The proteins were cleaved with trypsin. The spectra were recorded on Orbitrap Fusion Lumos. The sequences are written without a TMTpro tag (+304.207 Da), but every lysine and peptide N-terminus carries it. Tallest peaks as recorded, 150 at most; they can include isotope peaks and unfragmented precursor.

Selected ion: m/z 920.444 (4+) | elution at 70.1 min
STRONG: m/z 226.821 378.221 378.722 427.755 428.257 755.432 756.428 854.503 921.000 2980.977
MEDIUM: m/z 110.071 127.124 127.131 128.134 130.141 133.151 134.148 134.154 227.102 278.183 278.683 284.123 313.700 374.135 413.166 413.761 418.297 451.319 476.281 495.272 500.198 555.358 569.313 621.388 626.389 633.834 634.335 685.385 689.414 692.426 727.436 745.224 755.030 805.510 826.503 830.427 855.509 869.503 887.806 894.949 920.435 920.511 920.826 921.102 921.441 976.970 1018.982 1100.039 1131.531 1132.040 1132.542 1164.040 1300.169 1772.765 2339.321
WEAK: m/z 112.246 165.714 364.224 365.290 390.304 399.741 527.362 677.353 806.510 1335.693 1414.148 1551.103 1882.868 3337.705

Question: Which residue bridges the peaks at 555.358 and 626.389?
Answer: The gap equals 71.031 and corresponds to alanine (A), which has a residue mass of 71.037.

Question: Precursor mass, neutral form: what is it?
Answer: 3677.747 Da, found by subtracting 1.00728 from the m/z and multiplying the difference by 4.

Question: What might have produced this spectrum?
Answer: IHAEVPADESPEM[Oxidation]TEGYEGFYHLASM[Oxidation]K
Certainty: 0.99
Not ruled out: none close

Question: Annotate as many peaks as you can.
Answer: y1 = 451.319; y3 = 685.385; y5 = 869.503; y14++ = 976.970; b1 = 418.297; b2 = 555.358; b2++ = 278.183; b3 = 626.389; b3++ = 313.700; b4 = 755.432; b4++ = 378.221; b5 = 854.503; b5++ = 427.755; b6++ = 476.281; b8++ = 569.313; b9++ = 633.834; b10++ = 677.353; y3-CH4SO = 621.388; y4-CH4SO = 692.426; y5-CH4SO = 805.510; y6-NH3++ = 495.272; b10-H2O = 1335.693; a1 = 390.304; a2 = 527.362; a4 = 727.436; a5 = 826.503; internal PE = 227.102; internal PAD = 284.123; internal PEM[Oxidation] = 374.135; internal PADE = 413.166; internal PADES = 500.198; H immonium = 110.071; tag reporter = 127.124; tag reporter = 127.131; tag reporter = 128.134; tag reporter = 130.141; tag reporter = 133.151; tag reporter = 134.148; tag reporter = 134.154; b2++ iso1 = 278.683; b4++ iso1 = 378.722; b5++ iso1 = 428.257; b9++ iso1 = 634.335; y5-CH4SO iso1 = 806.510; b5 iso1 = 855.509

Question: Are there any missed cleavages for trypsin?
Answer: None.

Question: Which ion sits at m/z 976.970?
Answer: m/z 976.970 is identified as y14++, representing the last 14 residues (TEGYEGFYHLASMK), charge 2+.